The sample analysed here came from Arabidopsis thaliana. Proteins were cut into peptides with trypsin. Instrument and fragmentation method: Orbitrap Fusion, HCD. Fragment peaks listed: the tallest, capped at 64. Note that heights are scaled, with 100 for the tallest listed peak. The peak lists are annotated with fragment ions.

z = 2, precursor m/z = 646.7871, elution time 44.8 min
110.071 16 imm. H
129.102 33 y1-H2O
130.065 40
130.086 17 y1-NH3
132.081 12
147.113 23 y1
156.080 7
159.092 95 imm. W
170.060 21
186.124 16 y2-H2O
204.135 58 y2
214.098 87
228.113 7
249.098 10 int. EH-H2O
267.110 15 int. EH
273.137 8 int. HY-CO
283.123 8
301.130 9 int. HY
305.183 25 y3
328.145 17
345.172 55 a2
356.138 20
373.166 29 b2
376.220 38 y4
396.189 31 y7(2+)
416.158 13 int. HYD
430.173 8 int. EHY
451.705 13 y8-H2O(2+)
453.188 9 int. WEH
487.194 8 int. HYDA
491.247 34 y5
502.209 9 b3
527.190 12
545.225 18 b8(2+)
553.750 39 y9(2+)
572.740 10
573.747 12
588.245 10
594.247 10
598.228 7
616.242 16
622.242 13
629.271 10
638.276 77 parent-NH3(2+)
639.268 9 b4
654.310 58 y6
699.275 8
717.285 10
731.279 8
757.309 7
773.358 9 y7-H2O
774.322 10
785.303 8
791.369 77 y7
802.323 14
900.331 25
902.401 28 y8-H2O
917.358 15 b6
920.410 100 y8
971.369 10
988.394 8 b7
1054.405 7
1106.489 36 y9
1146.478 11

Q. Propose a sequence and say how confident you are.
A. WWEHYDATGK 0.99

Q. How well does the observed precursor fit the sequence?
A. Theory gives m/z 646.7884; the error is then -2.0 ppm.

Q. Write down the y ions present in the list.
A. y1, y2, y3, y4, y5, y6, y7, y8 and y9.